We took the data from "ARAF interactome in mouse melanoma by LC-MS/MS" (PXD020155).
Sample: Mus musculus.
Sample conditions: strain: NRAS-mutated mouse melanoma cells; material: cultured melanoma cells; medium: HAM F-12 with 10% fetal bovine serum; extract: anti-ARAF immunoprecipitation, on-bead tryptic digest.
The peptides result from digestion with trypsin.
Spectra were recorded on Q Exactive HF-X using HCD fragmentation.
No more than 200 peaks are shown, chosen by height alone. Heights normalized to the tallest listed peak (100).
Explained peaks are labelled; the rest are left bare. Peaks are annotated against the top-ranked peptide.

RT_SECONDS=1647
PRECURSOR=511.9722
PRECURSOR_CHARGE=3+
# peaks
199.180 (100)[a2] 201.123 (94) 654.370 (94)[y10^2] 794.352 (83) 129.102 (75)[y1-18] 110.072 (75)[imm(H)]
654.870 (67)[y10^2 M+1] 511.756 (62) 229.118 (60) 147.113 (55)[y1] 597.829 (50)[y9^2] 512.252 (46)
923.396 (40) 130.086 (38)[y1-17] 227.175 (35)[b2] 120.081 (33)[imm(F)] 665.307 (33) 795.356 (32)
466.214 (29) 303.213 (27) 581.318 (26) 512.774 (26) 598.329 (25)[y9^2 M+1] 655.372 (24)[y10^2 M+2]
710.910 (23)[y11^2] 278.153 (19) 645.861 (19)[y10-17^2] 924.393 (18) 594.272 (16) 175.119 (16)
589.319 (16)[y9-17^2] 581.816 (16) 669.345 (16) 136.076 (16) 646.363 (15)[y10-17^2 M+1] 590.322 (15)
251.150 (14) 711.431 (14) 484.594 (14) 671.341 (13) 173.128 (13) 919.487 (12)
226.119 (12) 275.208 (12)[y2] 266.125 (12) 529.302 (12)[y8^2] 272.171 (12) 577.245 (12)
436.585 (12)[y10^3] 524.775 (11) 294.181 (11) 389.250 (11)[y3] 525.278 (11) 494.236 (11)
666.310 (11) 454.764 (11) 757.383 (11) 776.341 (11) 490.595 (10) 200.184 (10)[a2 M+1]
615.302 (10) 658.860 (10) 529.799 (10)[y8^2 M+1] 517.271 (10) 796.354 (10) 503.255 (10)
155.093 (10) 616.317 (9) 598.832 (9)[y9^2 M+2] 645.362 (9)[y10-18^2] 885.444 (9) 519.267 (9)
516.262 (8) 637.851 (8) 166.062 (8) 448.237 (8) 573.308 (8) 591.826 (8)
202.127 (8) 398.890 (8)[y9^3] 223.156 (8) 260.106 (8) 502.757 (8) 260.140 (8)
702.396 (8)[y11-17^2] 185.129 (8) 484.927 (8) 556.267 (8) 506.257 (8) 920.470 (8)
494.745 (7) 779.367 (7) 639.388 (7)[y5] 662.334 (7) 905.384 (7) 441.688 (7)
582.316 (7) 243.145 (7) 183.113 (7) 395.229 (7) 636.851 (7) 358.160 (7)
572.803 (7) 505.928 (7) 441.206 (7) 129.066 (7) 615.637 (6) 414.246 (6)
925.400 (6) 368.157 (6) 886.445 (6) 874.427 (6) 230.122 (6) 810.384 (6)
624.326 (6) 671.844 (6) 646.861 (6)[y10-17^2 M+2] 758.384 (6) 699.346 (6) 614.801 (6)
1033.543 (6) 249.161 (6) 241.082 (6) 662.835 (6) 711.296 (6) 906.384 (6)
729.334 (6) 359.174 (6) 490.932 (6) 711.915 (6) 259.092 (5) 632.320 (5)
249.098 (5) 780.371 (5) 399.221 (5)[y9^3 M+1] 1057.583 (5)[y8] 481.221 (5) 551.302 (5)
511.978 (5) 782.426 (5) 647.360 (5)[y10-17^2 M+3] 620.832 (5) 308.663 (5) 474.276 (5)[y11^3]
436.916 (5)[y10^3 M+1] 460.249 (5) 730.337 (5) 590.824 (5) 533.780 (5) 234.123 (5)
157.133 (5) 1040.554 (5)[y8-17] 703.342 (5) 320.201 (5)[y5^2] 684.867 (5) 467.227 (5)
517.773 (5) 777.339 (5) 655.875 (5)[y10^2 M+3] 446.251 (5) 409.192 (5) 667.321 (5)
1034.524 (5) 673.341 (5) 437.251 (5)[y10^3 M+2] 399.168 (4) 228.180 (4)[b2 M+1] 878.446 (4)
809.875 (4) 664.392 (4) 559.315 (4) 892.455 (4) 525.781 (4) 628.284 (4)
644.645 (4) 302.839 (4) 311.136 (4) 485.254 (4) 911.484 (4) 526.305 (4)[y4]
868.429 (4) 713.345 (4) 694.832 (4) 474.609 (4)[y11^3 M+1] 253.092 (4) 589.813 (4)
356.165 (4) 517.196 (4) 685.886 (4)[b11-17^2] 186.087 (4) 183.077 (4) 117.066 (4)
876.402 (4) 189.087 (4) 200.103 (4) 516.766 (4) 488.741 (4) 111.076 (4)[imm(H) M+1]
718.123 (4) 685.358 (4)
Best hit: LIIHFRDIHNKK (99%)
Precursor mass error: +0.5 ppm | Cleavages seen: 9 of 11 | From protein: Mediator of RNA polymerase II transcription subunit 15 (Med15, Q924H2) | Protein positions: 62-73 | Taxon: Mus musculus | Observed mass: 1532.895 Da
Likely interfering peptide: VEEAQGMMK, charge 2, m/z 511.74; its peaks: 229.118: b2; 278.153: y2; 358.160: b3; 409.192: y3; 466.214: y4; 594.272: y5; 665.307: y6; 794.352: y7; 923.396: y8